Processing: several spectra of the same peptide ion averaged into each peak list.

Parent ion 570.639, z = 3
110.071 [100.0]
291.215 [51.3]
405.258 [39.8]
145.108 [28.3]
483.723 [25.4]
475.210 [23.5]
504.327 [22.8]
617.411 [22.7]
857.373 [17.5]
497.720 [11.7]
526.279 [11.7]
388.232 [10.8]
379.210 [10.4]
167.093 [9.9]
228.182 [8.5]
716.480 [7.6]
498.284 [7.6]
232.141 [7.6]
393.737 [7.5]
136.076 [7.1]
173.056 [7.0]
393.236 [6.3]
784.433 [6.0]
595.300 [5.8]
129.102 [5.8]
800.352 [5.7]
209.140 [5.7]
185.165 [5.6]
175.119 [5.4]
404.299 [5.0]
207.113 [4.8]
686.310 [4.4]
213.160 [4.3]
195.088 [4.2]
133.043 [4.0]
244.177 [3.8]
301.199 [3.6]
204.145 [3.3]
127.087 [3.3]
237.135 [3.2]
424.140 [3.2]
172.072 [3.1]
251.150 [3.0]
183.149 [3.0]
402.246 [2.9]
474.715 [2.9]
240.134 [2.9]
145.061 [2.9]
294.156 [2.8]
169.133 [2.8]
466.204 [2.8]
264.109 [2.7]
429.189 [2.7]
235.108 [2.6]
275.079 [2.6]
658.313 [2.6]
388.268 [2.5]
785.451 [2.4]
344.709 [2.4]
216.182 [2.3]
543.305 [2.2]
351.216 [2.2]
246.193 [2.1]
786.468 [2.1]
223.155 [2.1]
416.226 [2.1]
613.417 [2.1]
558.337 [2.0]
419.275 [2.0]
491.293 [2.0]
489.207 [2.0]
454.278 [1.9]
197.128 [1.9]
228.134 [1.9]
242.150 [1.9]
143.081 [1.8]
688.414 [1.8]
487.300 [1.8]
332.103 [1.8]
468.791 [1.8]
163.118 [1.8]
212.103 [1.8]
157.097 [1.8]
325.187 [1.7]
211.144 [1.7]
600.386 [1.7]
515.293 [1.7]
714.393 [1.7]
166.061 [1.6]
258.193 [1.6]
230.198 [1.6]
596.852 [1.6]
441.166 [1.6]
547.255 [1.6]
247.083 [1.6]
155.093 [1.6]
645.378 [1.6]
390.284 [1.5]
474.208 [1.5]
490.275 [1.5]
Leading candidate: (itraq4)-SFFC(cam)NGHVLVNK(itraq4)
Certainty: confident
Explained intensity: 65%
Cleavages seen: 11 of 11
Order taken from the database: none
What each peak is:
110.071 → immonium H
133.043 → immonium C(cam)
145.108 → tag ion
167.093 → internal GH-CO
172.072 → internal NG
185.165 → internal VL-CO
195.088 → internal GH
204.145 → a1+
209.140 → internal HV-CO
213.160 → internal VL
232.141 → b1+
237.135 → internal HV
247.083 → internal C(cam)N-CO
275.079 → internal C(cam)N
291.215 → y1+
294.156 → internal GHV
332.103 → internal C(cam)NG
351.216 → a2+
379.210 → b2+
388.232 → y2-NH3+
405.258 → y2+
487.300 → y3-NH3+
489.207 → b7-NH3++
497.720 → b7++
498.284 → a3+
504.327 → y3+
526.279 → b3+
547.255 → b8++
600.386 → y4-NH3+
617.411 → y4+
658.313 → a4+
686.310 → b4+
716.480 → y5+
800.352 → b5+
857.373 → b6+

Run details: The sample under study is from Plasmodium falciparum. The spectra were recorded with HCD fragmentation.